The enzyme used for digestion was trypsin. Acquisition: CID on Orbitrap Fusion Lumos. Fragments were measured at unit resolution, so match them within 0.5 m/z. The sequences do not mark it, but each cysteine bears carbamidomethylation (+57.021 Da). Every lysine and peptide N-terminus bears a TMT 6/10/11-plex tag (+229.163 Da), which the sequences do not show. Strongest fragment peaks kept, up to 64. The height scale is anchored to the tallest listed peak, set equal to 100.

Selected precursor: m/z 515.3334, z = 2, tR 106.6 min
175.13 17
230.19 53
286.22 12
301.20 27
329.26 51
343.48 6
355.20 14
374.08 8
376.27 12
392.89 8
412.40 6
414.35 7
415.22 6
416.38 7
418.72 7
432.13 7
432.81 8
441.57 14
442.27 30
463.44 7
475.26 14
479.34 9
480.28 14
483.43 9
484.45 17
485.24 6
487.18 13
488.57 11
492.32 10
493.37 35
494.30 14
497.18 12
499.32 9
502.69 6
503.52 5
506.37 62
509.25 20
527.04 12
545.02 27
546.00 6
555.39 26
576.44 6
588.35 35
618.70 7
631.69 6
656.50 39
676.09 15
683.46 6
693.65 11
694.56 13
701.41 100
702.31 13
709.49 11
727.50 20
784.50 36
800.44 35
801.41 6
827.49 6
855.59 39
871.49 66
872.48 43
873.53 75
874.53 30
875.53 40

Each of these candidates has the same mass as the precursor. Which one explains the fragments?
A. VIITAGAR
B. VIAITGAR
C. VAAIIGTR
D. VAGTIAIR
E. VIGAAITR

The answer is A, VIITAGAR. Looking at matched b and y ions, we get 12 for A, 8 for B, 4 for C, 4 for D and 8 for E.

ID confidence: 99%
Assigned peaks:
- 175.13: y1
- 301.20: a1
- 329.26: b1
- 374.08: y4
- 414.35: a2
- 442.27: b2
- 475.26: y5
- 506.37: precursor-18^2
- 555.39: b3
- 588.35: y6
- 656.50: b4
- 683.46: y7-18
- 701.41: y7
- 702.31: y7 isotope
- 709.49: b5-18
- 727.50: b5
- 784.50: b6
- 827.49: a7
- 855.59: b7